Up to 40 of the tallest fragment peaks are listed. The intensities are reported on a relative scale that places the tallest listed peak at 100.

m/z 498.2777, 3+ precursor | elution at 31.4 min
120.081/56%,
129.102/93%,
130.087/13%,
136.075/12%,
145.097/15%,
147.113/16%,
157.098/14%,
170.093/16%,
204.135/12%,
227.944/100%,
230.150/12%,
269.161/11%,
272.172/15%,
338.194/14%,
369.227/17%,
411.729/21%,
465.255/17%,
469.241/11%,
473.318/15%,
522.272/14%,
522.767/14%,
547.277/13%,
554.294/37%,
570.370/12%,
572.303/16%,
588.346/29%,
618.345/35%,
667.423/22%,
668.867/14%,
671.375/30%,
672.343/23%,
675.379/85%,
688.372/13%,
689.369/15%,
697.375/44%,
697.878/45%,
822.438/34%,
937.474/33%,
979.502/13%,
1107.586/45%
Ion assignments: 147.11 y1 +K, 204.14 y2 +G, 473.32 y4 +RI, 588.35 y5 +D, 675.38 y6 +S, 338.19 y6^2, 411.73 y7^2 +F, 937.47 y8 +D, 469.24 y8^2, 1107.59 y10 +GL, 554.29 y10^2, 618.35 y11^2 +K, 668.87 y12^2 +T, 697.38 y13^2 +G, 465.26 y13^3, 157.10 b2 +VG, 671.38 b7, 130.09 y1-17, 688.37 y13-18^2, 129.10 a2, 230.15 a3, 120.08 imm F, 697.88 y13^2 M+1
Assignment: VGTKGLDFSDRIGK
Confidence: 99%
PTMs: none | Molecular formula: C65H109N19O21 | Calculated mass: 1491.8045 Da | Explained intensity: 66% | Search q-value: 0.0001 | Observed mass: 1491.811 Da | Residues the ladder does not order: G5-L6, R11-I12

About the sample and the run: The study covers Mus musculus and Heterocephalus glaber. The sample: extract: in-gel tryptic digest. Protease used: trypsin. Instrument = Orbitrap Exploris 480; fragmentation = HCD.